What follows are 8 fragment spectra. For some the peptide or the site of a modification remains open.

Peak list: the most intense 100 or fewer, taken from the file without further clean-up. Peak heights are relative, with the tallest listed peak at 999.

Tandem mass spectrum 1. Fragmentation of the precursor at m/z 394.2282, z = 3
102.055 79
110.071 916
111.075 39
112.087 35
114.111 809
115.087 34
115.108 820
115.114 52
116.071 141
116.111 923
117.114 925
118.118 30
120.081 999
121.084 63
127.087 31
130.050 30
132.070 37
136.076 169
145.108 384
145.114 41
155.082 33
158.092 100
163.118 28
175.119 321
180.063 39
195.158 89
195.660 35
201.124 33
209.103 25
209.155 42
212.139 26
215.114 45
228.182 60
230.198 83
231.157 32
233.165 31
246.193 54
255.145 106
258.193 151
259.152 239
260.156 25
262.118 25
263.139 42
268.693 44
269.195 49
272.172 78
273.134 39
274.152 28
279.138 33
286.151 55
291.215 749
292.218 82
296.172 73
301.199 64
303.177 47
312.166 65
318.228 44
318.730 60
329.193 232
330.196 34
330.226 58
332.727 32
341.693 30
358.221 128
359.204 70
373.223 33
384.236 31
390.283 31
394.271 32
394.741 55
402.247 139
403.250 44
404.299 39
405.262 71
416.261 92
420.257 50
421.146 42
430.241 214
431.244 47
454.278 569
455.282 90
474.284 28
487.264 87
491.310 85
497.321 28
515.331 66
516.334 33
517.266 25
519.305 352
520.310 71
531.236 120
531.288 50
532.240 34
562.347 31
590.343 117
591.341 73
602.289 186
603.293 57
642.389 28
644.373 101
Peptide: [+144.1021]-LFNAHYK[+144.1021]
Match confidence: medium
Peak identities:
- F immonium, 120.081
- reporter, 117.114
- reporter, 116.111
- H immonium, 110.071
- reporter, 115.108
- reporter, 114.111
- y1, 291.215
- y2, 454.278
- intact tag, 145.108
- b3, 519.305
- Y immonium, 136.076
- b1, 258.193
- b4, 590.343
- y2 isotope, 455.282
- a3, 491.310
- a1, 230.198
- y1 isotope, 292.218
- y3 2+, 296.172
- b4 isotope, 591.341
- b2, 405.262
- b3 isotope, 520.310
- F immonium isotope, 121.084
- reporter, 115.114
- H immonium isotope, 111.075
- a4, 562.347
- reporter isotope, 118.118
- int(FN), 262.118
- int(AH), 209.103

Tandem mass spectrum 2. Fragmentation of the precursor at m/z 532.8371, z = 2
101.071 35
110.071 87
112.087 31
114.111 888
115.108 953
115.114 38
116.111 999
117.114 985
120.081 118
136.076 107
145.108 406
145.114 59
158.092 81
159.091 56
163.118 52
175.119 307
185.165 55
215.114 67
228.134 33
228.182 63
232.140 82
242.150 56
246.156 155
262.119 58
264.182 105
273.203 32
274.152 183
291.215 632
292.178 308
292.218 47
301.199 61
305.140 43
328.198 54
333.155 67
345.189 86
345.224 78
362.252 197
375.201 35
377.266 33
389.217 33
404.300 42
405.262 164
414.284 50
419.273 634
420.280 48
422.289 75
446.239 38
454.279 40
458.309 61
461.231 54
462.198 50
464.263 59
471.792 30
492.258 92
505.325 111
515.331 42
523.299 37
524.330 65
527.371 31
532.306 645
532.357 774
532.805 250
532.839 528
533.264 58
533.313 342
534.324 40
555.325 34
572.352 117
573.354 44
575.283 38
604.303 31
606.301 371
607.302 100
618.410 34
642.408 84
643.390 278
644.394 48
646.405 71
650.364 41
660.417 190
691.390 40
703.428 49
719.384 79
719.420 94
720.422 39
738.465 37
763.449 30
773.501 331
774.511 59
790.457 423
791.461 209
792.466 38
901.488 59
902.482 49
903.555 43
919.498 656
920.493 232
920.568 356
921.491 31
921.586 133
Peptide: [+144.1021]-FLQLGAK[+144.1021]
Match confidence: low
Peak identities:
- reporter, 116.111
- reporter, 117.114
- reporter, 115.108
- reporter, 114.111
- y3, 419.273
- y1, 291.215
- precursor 2+, 532.839
- intact tag, 145.108
- y6, 773.501
- b1, 292.178
- y5-NH3, 643.390
- y2, 362.252
- y5, 660.417
- b2, 405.262
- F immonium, 120.081
- a3, 505.325
- a1, 264.182
- y2-NH3, 345.224
- b4, 646.405
- precursor-NH3 2+, 524.330
- y6 isotope, 774.511
- int(LGA), 242.150
- b5, 703.428
- y3 isotope, 420.280
- y5-NH3 isotope, 644.394
- y1 isotope, 292.218
- y4-NH3, 515.331
- reporter, 115.114
- Q immonium, 101.071
- a4, 618.410
- a2, 377.266
- y1-H2O, 273.203

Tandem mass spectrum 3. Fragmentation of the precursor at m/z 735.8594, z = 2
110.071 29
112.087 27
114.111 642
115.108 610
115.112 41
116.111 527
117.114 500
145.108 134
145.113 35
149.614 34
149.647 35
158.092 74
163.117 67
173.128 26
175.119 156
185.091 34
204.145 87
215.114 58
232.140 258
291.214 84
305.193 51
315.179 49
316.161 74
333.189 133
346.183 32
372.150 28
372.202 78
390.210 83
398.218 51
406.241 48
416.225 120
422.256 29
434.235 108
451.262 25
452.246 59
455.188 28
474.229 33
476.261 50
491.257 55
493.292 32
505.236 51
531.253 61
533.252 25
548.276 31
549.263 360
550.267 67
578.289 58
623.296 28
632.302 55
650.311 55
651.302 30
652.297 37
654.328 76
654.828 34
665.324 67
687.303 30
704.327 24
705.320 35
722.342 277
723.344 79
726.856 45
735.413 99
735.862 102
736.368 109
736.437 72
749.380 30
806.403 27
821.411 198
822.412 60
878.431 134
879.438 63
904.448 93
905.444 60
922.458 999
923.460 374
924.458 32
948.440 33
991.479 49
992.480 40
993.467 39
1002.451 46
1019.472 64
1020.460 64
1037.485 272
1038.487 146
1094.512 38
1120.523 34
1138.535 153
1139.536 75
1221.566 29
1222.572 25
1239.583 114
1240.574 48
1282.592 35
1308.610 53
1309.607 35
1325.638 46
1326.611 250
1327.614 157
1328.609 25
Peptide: unidentified

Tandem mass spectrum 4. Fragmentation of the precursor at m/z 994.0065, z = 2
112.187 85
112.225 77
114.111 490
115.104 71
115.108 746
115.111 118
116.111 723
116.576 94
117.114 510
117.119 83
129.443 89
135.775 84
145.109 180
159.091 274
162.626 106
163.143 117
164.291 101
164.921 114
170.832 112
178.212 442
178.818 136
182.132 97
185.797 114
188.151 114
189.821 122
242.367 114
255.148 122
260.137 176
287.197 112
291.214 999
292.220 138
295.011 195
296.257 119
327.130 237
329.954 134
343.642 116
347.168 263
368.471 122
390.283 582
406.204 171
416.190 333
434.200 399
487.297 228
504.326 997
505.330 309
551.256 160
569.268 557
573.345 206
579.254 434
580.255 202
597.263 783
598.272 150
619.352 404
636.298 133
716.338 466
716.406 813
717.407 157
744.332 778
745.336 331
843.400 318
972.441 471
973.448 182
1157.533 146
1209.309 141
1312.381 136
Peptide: not identified

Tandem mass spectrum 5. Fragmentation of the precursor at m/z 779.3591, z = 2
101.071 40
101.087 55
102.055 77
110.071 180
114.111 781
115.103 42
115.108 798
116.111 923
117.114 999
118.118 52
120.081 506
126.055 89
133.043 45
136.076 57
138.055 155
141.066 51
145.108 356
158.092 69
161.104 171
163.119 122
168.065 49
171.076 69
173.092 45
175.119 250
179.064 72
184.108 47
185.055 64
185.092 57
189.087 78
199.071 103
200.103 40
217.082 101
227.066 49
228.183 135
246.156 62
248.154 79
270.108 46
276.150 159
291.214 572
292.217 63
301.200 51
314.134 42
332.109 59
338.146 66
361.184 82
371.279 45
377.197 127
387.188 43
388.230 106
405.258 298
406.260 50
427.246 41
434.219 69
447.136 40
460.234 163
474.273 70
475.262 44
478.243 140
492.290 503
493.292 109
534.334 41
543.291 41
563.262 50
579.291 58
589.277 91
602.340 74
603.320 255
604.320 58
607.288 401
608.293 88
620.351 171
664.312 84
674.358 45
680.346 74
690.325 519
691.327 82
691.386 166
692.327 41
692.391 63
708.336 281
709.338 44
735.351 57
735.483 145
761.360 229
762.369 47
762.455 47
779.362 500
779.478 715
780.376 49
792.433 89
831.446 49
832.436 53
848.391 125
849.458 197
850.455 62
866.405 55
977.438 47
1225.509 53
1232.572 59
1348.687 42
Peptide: no confident match

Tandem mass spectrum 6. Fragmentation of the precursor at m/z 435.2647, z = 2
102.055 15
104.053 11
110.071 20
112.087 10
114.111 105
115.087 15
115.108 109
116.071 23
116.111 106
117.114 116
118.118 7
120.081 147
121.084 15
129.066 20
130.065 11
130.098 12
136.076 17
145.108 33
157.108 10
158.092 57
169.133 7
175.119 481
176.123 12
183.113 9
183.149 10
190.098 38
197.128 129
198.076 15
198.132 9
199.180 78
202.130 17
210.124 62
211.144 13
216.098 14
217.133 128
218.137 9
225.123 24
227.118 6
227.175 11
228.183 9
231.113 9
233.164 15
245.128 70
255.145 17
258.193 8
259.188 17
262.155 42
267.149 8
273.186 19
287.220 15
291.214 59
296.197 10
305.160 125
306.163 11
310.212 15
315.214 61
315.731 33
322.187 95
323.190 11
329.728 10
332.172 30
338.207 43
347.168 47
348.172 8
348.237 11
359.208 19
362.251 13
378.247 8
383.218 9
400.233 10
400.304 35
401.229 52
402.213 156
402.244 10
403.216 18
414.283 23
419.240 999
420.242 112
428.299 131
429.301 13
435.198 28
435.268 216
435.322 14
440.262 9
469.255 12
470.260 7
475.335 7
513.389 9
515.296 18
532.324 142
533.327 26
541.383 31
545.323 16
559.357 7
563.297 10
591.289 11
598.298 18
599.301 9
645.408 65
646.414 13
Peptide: unassigned

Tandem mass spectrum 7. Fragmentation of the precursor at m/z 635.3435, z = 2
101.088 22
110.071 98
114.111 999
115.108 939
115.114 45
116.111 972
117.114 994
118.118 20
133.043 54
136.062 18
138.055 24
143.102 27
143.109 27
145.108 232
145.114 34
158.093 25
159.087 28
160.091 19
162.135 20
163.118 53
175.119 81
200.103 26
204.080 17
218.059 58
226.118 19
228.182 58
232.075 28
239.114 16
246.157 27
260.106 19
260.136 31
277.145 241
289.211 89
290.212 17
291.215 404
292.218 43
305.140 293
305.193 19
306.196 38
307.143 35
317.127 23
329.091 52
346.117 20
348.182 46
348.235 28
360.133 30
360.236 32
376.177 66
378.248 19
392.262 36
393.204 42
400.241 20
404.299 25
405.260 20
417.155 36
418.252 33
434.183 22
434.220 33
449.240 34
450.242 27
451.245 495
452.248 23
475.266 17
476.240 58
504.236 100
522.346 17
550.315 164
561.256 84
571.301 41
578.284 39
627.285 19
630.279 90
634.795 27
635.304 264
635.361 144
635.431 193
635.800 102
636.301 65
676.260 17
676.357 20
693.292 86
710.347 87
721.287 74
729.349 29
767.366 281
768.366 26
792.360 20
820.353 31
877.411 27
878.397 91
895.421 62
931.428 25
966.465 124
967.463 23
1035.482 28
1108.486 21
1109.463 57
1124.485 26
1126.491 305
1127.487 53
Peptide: unknown

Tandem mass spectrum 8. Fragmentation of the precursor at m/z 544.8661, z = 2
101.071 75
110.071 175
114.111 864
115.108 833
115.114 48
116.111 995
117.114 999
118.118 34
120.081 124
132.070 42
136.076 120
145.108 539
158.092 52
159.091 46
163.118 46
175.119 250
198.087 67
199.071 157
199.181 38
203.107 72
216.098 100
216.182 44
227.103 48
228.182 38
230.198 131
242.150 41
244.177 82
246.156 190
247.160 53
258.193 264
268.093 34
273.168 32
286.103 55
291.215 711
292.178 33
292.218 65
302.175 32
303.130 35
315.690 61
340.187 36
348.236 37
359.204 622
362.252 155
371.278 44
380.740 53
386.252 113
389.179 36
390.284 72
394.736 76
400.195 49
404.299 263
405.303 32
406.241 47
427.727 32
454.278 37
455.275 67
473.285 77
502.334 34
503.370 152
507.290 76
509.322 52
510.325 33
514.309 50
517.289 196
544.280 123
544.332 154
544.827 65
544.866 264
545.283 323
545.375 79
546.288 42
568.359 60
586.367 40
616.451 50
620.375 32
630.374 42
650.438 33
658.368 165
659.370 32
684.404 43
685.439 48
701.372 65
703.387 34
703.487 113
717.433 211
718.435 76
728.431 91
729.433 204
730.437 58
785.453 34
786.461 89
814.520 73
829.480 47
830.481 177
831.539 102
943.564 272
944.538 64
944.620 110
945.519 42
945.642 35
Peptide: [+144.1021]-IQSLVLK[+144.1021]
Match confidence: low
Runners-up: [+144.1021]-LQSLVIK[+144.1021] [low]
Leucine and isoleucine cannot be told apart here.
Peak identities (best match):
- reporter, 117.114
- reporter, 116.111
- reporter, 114.111
- reporter, 115.108
- y1, 291.215
- intact tag, 145.108
- b1, 258.193
- precursor 2+, 544.866
- y2, 404.299
- y3, 503.370
- a1, 230.198
- y5, 703.487
- b2, 386.252
- y6, 831.539
- b3, 473.285
- Q immonium, 101.071
- y6-NH3, 814.520
- b3-H2O, 455.275
- y1 isotope, 292.218
- b4-H2O, 568.359
- y4, 616.451
- b5, 685.439
- reporter, 115.114
- b4, 586.367
- reporter isotope, 118.118
- y2 isotope, 405.303

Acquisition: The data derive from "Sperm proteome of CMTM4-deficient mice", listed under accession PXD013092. The sample under study is from Mus musculus. Recorded for this sample: material: sperm; itraq mix: Cmtm4 knockout and wild type. Protease used: trypsin. Instrument of acquisition: Q Exactive.